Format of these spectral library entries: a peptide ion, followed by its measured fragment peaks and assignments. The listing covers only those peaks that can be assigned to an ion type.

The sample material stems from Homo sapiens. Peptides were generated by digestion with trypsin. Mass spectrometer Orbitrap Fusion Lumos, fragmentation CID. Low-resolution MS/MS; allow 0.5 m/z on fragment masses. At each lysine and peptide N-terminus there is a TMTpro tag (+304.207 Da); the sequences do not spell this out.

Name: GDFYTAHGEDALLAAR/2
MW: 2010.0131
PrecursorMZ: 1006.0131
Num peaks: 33
477.33 52 b(2)
614.49 97 y(6)
615.49 17 y(6) 13C
624.32 15 b(3)
729.49 24 y(7)
734.97 21 b(11)^2
759.40 18 a(4)
787.52 27 b(4)
791.62 33 b(12)^2
870.47 11 b(5)-H2O
888.53 27 b(5)
915.52 59 y(9)
916.54 15 y(9) 13C
941.55 17 b(6)-H2O
959.50 39 b(6)
960.64 14 b(6) 13C
997.21 65 precursor-H2O^2
1052.56 51 y(10)
1053.58 17 y(10) 13C
1096.56 33 b(7)
1123.66 38 y(11)
1124.61 14 y(11) 13C
1224.66 44 y(12)
1225.61 23 y(12) 13C
1282.62 18 b(9)
1387.72 23 y(13)
1388.69 14 y(13) 13C
1397.65 97 b(10)
1398.66 35 b(10) 13C
1534.78 100 y(14)
1535.77 50 y(14) 13C
1836.86 15 b(15)
1837.82 17 b(15) 13C
Match confidence: secure, 99%

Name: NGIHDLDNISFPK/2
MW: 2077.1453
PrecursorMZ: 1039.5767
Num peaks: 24
451.35 31 y(1)
548.43 100 y(2)
549.39 15 y(2) 13C
589.37 15 b(3)
695.53 22 y(3)
782.56 35 y(4)
841.51 37 b(5)
1009.65 45 y(6)
1010.62 15 y(6) 13C
1030.74 53 precursor-H2O^2
1069.61 43 b(7)
1070.61 11 b(7) 13C
1124.69 17 y(7)
1183.64 19 b(8)
1237.74 29 y(8)
1296.68 47 b(9)
1297.70 17 b(9) 13C
1365.75 20 b(10)-H2O
1383.76 14 b(10)
1489.82 20 y(10)
1512.78 45 b(11)-H2O
1513.72 43 b(11)-H2O 13C
1530.77 42 b(11)
1531.83 22 b(11) 13C
Match confidence: secure, 99%

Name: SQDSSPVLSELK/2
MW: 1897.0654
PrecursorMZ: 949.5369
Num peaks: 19
451.36 88 y(1)
564.40 40 y(2)
635.43 76 b(3)
693.49 35 y(3)
780.53 44 y(4)
809.45 53 b(5)
893.60 28 y(5)
940.69 100 precursor-H2O^2
992.65 47 y(6)
1005.66 42 b(7)
1089.69 56 y(7)
1090.69 30 y(7) 13C
1118.63 40 b(8)
1176.76 25 y(8)
1263.76 81 y(9)
1264.73 24 y(9) 13C
1334.67 35 b(10)
1335.64 27 b(10) 13C
1447.79 42 b(11)
Match confidence: secure, 99%

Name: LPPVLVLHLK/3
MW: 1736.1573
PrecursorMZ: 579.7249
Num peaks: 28
351.37 33 y(3)^2
356.36 10 b(4)^2
408.01 13 y(4)^2
412.89 45 b(5)^2
418.34 20 b(1)
451.31 100 y(1)
452.34 17 y(1) 13C
457.65 10 y(5)^2
462.39 34 b(6)^2
497.28 37 b(2)-H2O
514.35 19 y(6)^2
564.40 73 y(2)
565.45 18 y(2) 13C
573.81 8 precursor-H2O^3
587.40 22 b(8)^2
644.14 51 b(9)^2
660.60 24 y(9)^2
701.48 52 y(3)
702.50 11 y(3) 13C
711.48 31 b(4)
712.45 7 b(4) 13C
814.58 12 y(4)
824.60 24 b(5)
825.59 5 b(5) 13C
923.62 14 b(6)
924.67 5 b(6) 13C
1036.68 34 b(7)
1037.71 12 b(7) 13C
Match confidence: secure, 99%